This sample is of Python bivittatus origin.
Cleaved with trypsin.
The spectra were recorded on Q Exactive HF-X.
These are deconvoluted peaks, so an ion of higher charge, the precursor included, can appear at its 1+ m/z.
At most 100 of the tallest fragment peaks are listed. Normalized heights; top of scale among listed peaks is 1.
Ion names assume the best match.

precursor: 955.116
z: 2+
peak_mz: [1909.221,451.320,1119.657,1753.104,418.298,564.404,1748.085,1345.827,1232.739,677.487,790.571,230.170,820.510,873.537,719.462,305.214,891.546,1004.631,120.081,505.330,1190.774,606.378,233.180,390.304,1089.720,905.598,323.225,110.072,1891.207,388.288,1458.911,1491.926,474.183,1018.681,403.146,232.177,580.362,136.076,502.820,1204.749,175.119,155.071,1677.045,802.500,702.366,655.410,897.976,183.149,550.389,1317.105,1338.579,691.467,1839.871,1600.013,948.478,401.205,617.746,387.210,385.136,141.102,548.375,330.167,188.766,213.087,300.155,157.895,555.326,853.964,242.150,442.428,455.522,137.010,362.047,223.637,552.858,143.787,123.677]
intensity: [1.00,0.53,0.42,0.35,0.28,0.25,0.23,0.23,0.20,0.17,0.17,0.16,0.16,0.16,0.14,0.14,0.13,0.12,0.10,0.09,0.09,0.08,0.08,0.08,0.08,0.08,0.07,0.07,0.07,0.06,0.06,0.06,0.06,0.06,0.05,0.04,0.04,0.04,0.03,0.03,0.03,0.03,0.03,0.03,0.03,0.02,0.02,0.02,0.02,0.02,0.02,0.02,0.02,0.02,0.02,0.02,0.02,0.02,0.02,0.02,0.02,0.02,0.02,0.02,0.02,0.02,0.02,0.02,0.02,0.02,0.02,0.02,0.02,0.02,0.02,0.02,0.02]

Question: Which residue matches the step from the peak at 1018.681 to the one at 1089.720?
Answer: A difference of 71.039 is observed; it matches alanine (A), residue mass 71.037.

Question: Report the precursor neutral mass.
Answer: 1908.217 Da, obtained as 2 × (m/z − 1.00728).

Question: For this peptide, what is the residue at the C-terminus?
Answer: K, that is, lysine.

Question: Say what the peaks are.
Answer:
- 451.320: y1 +K[TMTpro]
- 564.404: y2 +I
- 677.487: y3 +L
- 790.571: y4 +I
- 905.598: y5 +D
- 1018.681: y6 +L
- 1089.720: y7 +A
- 1190.774: y8 +T
- 1491.926: y11 +STL
- 418.298: b1 +[TMTpro]-L
- 505.330: b2 +S
- 606.378: b3 +T
- 719.462: b4 +L
- 820.510: b5 +T
- 891.546: b6 +A
- 1004.631: b7 +L
- 1119.657: b8 +D
- 1232.739: b9 +I
- 1345.827: b10 +L
- 1458.911: b11 +I
- 802.500: b5-H2O
- 873.537: b6-H2O
- 390.304: a1
- 691.467: a4
- 1204.749: a9
- 1909.221: p
- 300.155: int. ALD
- 401.205: int. TALD
- 305.214: tag ion

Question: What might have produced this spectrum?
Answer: [TMTpro]-LSTLTALDILIK[TMTpro]
Estimated confidence: almost certain, 99%

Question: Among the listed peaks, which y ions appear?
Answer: y1, y2, y3, y4, y5, y6, y7, y8 and y11.

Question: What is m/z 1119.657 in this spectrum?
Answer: m/z 1119.657 is assigned as b8, that is, the first 8 residues (LSTLTALD), charge 1+.